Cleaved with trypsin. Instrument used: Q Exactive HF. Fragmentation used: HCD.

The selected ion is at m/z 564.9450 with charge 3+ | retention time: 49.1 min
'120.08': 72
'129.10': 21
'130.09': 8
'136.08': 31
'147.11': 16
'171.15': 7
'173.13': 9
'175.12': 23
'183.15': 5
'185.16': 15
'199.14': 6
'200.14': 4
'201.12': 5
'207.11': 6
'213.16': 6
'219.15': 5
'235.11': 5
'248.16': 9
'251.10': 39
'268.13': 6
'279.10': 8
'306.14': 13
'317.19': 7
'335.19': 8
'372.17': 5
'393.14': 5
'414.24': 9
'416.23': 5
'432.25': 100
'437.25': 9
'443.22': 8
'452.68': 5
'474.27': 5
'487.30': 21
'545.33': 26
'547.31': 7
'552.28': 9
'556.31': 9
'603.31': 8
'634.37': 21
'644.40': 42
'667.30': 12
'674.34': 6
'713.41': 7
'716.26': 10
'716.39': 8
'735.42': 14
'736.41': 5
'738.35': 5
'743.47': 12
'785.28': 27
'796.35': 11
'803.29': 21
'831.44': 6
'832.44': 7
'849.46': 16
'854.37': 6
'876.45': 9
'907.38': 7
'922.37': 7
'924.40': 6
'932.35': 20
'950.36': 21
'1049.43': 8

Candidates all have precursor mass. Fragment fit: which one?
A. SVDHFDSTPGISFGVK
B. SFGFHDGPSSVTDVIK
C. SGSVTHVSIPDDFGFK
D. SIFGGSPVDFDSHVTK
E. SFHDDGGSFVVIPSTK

(E)
Matched b and y ion counts: 1 for A, 2 for B, 1 for C, 3 for D and 13 for E.

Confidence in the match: high
Marked peaks: F immonium = 120.08; y1-H2O = 129.10; y1-NH3 = 130.09; y1 = 147.11; internal VV-CO = 171.15; internal VI-CO = 185.16; internal VV = 199.14; a2 = 207.11; internal VI = 213.16; b2 = 235.11; y2 = 248.16; y3 = 335.19; b3 = 372.17; b8-H2O++ = 393.14; y4-H2O = 414.24; y4 = 432.25; y5 = 545.33; y6 = 644.40; b7 = 716.26; y7 = 743.47; b8-H2O = 785.28; b8 = 803.29; a9 = 922.37; b9-H2O = 932.35; b9 = 950.36; b10 = 1049.43